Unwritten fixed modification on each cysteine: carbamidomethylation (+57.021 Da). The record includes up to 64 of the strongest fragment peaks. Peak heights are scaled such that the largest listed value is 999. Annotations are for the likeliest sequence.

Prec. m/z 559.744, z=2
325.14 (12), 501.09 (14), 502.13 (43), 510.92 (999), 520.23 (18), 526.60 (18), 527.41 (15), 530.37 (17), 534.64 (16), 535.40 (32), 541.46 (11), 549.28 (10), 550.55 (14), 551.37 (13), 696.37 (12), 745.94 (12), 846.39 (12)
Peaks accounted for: [(325.14, "b3-H3PO4"), (846.39, "b7-H3PO4"), (510.92, "p-H3PO4²⁺")]
Peptide call: RVS(ph)FNMER [90%]
Formula: C43H72N15O16PS
Explained intensity: 81%
Cleavages seen: 0 of 7
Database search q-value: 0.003
Protein: (thale cress) hypothetical protein (At4g37100, A0A178UX01)
Protein positions: 657-664
Order not shown by the fragments: R1-R8

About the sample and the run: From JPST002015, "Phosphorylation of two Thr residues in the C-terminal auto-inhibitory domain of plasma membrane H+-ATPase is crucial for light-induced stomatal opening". The sample derives from Arabidopsis thaliana. The study asks how blue light activates the plasma membrane H+-ATPase in Arabidopsis guard cells. Guard cell protoplasts pre-illuminated with red light were given a blue light pulse and sampled before and at timepoints after the pulse for phosphoproteome analysis. Site-directed mutants of AHA1 phosphosites were used to test function. The sample: material: guard cell protoplasts; extract: phosphopeptides (HAMMOC enrichment). Digestion enzyme: trypsin. What were the spectra measured on? LTQ Orbitrap. The fragment scans are low resolution (about ±0.5 m/z).